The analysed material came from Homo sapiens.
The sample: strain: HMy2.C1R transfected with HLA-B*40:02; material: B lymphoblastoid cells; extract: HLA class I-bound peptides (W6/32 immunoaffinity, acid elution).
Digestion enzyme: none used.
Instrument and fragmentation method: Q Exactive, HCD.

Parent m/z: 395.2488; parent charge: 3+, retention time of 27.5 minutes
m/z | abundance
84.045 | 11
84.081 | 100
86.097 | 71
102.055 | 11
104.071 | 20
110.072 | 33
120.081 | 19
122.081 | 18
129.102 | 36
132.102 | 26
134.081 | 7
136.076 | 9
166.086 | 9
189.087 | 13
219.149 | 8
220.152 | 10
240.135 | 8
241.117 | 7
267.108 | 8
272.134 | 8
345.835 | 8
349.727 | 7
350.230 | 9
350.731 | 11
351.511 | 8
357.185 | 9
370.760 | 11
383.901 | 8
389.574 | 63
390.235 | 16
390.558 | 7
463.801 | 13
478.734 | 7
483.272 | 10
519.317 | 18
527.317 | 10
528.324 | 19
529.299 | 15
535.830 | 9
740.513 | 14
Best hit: KEWPKRKVL
Match probability: 0.99
Molecular formula: C56H94N16O12
Calculated monoisotopic mass: 1182.7237 Da
Error: +0.7 ppm
Matched intensity: 53%
Protein match: Zinc finger protein 512 (ZNF512, Q96ME7)
Location: 360-368
Protein's organism: Homo sapiens
Precursor neutral mass: 1182.725 Da
Order taken from the database: P4-V8
Assigned peaks: Imm-E-18 = 84.045 | Imm-K-17 = 84.081 | Imm-L/I = 86.097 | Imm-E = 102.055 | y(1) = 132.102 | b(2)-18 = 240.135 | b(2)-17 = 241.117 | y(6)^2 = 370.760 | precursor-17^3 = 389.574 | y(7)^2 = 463.801 | y(8)-18^2 = 519.317 | y(8)^2 = 528.324 | y(6) = 740.513